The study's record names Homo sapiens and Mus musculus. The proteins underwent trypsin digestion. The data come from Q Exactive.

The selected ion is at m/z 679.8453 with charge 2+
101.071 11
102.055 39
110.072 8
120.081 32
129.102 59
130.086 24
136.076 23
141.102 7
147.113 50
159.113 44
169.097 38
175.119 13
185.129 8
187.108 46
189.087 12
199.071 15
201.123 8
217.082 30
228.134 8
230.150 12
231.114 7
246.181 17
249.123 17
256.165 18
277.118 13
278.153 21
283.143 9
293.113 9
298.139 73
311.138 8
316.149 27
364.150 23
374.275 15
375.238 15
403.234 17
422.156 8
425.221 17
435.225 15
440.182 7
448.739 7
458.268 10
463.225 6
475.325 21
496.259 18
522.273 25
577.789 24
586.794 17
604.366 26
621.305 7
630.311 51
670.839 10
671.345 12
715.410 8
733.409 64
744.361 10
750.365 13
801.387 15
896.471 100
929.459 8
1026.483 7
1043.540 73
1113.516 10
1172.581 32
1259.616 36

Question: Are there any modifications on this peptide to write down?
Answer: None.

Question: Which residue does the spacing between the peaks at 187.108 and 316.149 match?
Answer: The observed gap, 129.041, agrees with the residue mass of glutamate (E), 129.043.

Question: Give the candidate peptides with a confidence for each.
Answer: VSEFYEETKVK
Certainty: very high, 99%

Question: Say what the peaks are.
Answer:
imm E	102.055
imm F	120.081
y1-18	129.102
y1-17	130.086
imm Y	136.076
y1	147.113
a2	159.113
b2-18	169.097
b2	187.108
internal-SE-28	189.087
internal-SE-18	199.071
internal-SE	217.082
internal-TK	230.150
y2	246.181
internal-EF-28	249.123
internal-EF	277.118
internal-FY-28	283.143
internal-YE	293.113
b3-18	298.139
internal-FY	311.138
b3	316.149
internal-SEF	364.150
y3	374.275
internal-YEE	422.156
internal-EFY	440.182
y7(2+)	448.739
y4	475.325
y8(2+)	522.273
y9-18(2+)	577.789
y9(2+)	586.794
y5	604.366
y10-18(2+)	621.305
y10(2+)	630.311
p-18(2+)	670.839
p-18(2+) M+1	671.345
y6	733.409
y7	896.471
y8	1043.540
b9	1113.516
y9	1172.581
y10	1259.616

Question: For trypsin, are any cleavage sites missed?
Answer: 1 skipped, after K9.

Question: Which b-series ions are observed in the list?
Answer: b2, b3 and b9.

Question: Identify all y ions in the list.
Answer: y1, y2, y3, y4, y5, y6, y7, y8, y9 and y10.